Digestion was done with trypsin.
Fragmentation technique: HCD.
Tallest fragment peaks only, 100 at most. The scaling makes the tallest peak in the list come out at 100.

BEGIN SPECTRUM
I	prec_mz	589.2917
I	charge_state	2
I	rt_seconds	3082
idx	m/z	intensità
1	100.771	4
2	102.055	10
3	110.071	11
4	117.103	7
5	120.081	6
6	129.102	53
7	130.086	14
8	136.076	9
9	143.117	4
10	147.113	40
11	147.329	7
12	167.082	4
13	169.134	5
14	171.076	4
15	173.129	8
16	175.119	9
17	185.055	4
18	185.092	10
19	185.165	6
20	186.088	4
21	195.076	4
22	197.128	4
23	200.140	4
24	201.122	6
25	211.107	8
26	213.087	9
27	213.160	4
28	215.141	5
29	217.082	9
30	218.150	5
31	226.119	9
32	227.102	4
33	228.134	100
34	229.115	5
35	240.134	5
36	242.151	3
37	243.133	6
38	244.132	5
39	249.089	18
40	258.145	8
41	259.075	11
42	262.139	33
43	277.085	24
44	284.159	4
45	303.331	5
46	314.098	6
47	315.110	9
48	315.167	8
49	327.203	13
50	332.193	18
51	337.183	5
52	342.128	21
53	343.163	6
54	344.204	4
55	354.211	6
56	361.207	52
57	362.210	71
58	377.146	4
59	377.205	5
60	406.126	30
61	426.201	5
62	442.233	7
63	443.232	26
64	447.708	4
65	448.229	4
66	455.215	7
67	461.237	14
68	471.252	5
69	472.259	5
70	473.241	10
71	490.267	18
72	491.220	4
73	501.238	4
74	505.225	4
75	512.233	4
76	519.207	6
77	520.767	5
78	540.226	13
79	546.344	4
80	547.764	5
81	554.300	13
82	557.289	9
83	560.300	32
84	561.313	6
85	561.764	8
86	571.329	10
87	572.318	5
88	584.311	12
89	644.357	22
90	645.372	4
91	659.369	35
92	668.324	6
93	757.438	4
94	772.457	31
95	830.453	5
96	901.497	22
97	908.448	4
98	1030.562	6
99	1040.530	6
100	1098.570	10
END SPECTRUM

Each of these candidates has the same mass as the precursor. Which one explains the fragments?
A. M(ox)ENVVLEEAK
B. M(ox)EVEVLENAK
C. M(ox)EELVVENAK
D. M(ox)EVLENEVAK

Answer: C
Matched b and y ion counts: 5 for A, 7 for B, 11 for C and 6 for D.

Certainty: very high
Fragment assignments: 129.102 = y1-H2O, 147.113 = y1, 659.369 = y6, 560.300 = y5, 772.457 = y7, 406.126 = b3, 443.232 = y4-H2O, 277.085 = b2, 901.497 = y8, 342.128 = b3-CH4SO, 249.089 = a2, 332.193 = y3, 130.086 = y1-NH3, 461.237 = y4, 259.075 = b2-H2O, 102.055 = imm. E, 557.289 = parent-CH4SO++, 213.087 = b2-CH4SO, 315.167 = y3-NH3, 455.215 = b4-CH4SO, 343.163 = int. VEN, 201.122 = y2-NH3, 519.207 = b4, 218.150 = y2, 200.140 = y2-H2O, 491.220 = a4